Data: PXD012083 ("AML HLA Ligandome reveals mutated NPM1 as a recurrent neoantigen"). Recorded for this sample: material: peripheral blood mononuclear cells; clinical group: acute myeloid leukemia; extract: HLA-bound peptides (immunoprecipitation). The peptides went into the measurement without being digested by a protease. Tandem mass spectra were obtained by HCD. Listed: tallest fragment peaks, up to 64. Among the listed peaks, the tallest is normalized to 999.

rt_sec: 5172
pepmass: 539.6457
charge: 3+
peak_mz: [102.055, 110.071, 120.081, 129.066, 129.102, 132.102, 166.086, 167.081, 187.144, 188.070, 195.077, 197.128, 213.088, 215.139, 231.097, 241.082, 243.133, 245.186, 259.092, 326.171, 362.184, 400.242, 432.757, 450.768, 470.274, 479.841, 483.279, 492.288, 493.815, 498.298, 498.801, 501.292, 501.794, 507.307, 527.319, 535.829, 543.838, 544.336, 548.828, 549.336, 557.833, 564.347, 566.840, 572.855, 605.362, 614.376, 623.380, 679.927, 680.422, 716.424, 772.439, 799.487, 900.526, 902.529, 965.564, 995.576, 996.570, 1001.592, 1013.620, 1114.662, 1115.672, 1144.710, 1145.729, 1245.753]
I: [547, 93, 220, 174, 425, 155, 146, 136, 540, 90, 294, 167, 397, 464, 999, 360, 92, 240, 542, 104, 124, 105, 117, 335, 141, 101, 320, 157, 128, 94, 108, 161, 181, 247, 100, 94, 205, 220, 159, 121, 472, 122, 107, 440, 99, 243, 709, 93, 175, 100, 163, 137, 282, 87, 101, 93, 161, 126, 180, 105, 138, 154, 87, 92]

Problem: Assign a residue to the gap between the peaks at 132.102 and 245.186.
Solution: The match is leucine or isoleucine (L/I): gap 113.084, residue mass 113.084.

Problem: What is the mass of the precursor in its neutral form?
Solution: Neutral mass: 1615.915 Da; formula: (m/z − 1.00728) × 3.

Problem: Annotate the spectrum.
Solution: 132.102 [y1+], 245.186 [y2+], 1144.710 [y10+], 572.855 [y10++], 1245.753 [y11+], 623.380 [y11++], 679.927 [y12++], 259.092 [b2+], 535.829 [y9-NH3++], 564.347 [y10-NH3++], 614.376 [y11-H2O++], 241.082 [b2-H2O+], 102.055 [a1+], 231.097 [a2+]

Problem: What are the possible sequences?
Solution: EEITGTLRKDKTLL, probability 0.99

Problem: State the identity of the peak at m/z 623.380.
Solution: The peak at m/z 623.380 comes from y11++, that is, the last 11 residues (TGTLRKDKTLL), charge 2+.

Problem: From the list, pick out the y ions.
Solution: y1, y2, y10, y11 and y12.